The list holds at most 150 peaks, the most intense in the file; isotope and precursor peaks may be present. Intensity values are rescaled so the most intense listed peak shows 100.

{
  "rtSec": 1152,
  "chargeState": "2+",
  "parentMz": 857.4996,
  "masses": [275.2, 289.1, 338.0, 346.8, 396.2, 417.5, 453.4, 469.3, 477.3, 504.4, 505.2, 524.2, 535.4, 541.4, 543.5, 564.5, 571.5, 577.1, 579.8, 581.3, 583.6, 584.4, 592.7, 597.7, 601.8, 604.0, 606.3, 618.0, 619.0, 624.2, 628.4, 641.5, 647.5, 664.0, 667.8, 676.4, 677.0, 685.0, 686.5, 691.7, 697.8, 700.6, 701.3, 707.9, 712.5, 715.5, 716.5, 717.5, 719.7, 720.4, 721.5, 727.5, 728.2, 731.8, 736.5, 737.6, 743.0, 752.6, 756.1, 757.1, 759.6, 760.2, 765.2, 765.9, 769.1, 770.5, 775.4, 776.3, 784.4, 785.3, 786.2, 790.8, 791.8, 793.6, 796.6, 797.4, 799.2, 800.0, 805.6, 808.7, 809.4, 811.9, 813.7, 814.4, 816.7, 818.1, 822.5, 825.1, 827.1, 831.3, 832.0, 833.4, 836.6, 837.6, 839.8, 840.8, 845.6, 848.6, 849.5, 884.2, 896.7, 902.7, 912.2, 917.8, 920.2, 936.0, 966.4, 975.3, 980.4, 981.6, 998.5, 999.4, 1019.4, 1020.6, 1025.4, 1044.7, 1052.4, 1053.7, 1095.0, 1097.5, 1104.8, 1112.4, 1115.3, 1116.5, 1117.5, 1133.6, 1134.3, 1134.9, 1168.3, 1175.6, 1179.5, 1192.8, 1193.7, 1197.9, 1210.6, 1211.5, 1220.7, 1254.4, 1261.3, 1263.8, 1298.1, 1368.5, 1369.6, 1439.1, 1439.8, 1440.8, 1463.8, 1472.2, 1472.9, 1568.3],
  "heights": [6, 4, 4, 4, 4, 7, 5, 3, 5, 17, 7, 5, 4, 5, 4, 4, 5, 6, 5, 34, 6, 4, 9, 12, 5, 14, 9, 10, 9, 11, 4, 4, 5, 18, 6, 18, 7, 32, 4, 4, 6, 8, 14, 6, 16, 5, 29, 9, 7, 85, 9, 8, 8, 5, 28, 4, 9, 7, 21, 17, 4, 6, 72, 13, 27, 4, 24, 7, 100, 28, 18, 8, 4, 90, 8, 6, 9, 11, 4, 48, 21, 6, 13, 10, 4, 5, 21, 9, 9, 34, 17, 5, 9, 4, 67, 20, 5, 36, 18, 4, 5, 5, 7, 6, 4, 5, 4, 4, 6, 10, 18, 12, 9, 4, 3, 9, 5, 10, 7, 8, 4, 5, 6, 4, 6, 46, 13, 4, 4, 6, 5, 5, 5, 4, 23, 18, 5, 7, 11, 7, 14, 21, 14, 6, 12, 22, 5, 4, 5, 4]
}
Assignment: GKGPLKNTSDVISAAKK 0.99
Modifications: none; Molecular formula: C74H132N22O24; Calculated monoisotopic mass: 1712.9785 Da; Matched intensity: 37%; Bond coverage: 11 of 16; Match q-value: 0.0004; Organism: Homo sapiens; Order not fixed by the main ion series: G1-K2, P4-K6, T8-S9, S13-A14
Interpreted peaks:
mz,ion
784.4,b16++
720.4,b15++
765.2,y15++
1133.6,y11
848.6,precursor-H2O++
581.3,b6
831.3,y8
685.0,b14++
716.5,y7
736.5,y14++
1210.6,b12
1368.5,b14
1211.5,b12 iso1
998.5,b10
504.4,y5
1369.6,b14 iso1
999.4,b10 iso1
1439.8,b15
814.4,y8-NH3
1019.4,y10
717.5,y7 iso1
1097.5,b11
505.2,y5 iso1
980.4,b10-H2O
275.2,y2
1193.7,b12-NH3

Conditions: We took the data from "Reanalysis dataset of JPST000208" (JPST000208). Organism(s): Homo sapiens. Recorded for this sample: material: cultured cells; health: colorectal cancer; mixed cell lines: SW480 (non-metastatic) and SW620 (metastatic). Protease: trypsin. MS used: LTQ Orbitrap Velos. MS2 resolution: low (0.5 m/z tolerance).